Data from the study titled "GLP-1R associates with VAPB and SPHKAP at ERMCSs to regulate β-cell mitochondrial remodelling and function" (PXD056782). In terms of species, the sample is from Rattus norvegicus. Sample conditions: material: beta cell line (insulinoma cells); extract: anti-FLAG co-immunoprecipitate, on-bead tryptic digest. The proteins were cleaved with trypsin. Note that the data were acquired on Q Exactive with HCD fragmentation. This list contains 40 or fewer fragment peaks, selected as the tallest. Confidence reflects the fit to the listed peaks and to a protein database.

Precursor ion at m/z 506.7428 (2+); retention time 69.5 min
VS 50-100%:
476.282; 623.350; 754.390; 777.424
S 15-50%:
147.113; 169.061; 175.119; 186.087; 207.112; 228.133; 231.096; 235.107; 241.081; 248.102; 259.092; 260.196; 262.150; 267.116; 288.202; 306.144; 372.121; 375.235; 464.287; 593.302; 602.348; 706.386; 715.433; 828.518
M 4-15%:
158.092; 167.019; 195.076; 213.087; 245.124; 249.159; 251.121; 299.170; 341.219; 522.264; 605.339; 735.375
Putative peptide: EEMFTLSR
Reliability: 99%
Not ruled out: nothing close
Mods: none; Chemical formula: C43H69N11O15S; Calculated monoisotopic mass: 1011.4695 Da; Backbone bonds with an ion: 6 of 7; Protein match: Myosin heavy chain 14 (Myh14, A0A8I6A9A3); Stretches of unproven order: none
Ions assigned:
y1-NH3	158.09
y1	175.12
a2	231.10
b2-H2O	241.08
y2-NH3	245.12
b2	259.09
y2	262.15
b3-H2O	372.12
y3	375.24
y4	476.28
y5-H2O	605.34
y5	623.35
y6	754.39